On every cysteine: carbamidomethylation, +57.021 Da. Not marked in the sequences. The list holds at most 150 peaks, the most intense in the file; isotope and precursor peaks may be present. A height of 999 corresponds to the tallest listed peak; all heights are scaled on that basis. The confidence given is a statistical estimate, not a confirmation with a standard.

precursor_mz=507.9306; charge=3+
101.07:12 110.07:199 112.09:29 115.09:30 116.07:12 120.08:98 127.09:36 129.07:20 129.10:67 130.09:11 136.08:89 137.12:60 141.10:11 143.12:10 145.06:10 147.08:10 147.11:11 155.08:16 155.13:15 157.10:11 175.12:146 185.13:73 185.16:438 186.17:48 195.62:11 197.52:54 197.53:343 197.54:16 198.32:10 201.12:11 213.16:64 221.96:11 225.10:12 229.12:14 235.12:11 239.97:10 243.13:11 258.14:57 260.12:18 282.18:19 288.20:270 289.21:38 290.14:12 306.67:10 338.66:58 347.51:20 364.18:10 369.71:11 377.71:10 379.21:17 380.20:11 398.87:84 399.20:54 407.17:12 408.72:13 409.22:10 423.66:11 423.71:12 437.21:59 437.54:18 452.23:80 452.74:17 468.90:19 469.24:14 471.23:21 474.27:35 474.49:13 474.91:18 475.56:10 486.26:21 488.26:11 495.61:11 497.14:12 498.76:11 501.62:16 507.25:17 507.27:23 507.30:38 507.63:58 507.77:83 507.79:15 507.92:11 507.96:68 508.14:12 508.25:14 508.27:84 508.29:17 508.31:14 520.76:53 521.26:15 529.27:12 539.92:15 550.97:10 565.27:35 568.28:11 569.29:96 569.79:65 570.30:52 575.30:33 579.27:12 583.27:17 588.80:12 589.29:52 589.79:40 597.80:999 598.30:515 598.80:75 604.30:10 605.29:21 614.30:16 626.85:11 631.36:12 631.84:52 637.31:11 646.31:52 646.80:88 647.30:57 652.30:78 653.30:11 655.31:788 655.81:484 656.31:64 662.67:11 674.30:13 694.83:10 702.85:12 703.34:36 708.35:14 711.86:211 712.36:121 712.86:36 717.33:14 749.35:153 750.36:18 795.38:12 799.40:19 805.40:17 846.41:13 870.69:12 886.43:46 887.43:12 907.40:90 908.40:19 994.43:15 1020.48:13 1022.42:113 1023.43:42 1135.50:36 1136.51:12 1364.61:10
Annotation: y1 at 175.12, y2 at 288.20, y4 at 474.27, y7++ at 408.72, y8++ at 452.23, y9++ at 520.76, y10++ at 569.29, y11++ at 597.80, y11+++ at 398.87, y12++ at 655.31, y12+++ at 437.21, y13++ at 711.86, y13+++ at 474.91, b2 at 213.16, y7-NH3 at 799.40, y8-NH3 at 886.43, y11-H2O++ at 588.80, y11-NH3++ at 589.29, y12-H2O++ at 646.31, y12-NH3++ at 646.80, y13-H2O++ at 702.85, y13-NH3++ at 703.34, a2 at 185.16, internal GP-CO at 127.09, internal SG at 145.06, internal GP at 155.08, internal ID-CO at 201.12, internal HS at 225.10, internal ID at 229.12, internal PH at 235.12, internal EI at 243.13, internal DGPH at 407.17, imm(H) at 110.07, imm(R-NH3) at 112.09, a2 M+1 at 186.17, y2 M+1 at 289.21, y11+++ M+1 at 399.20, y7++ M+1 at 409.22, y12+++ M+1 at 437.54, y8++ M+1 at 452.74, y9++ M+1 at 521.26, y10++ M+1 at 569.79, y10++ M+2 at 570.30, y11-NH3++ M+1 at 589.79, y11++ M+1 at 598.30, y11++ M+2 at 598.80, y12-NH3++ M+1 at 647.30, y12++ M+1 at 655.81, y12++ M+2 at 656.31, y13++ M+1 at 712.36, y13++ M+2 at 712.86, y8-NH3 M+1 at 887.43
Top hit: VIDGPHSGREGEIR (prob. 99%)
Modifications: none
Formula: C63H104N22O22
Monoisotopic mass: 1520.7696 Da
Precursor mass error: +0.3 ppm
Matched intensity: 67%
Bond coverage: 10 of 13
Neutral mass: 1520.770 Da

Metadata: Organism(s): Homo sapiens. Sample details: strain: HEK293; material: cells; method: SILAC labelling; fraction: 12. Enzymatic digestion was performed using trypsin. Fragment ions were generated by HCD.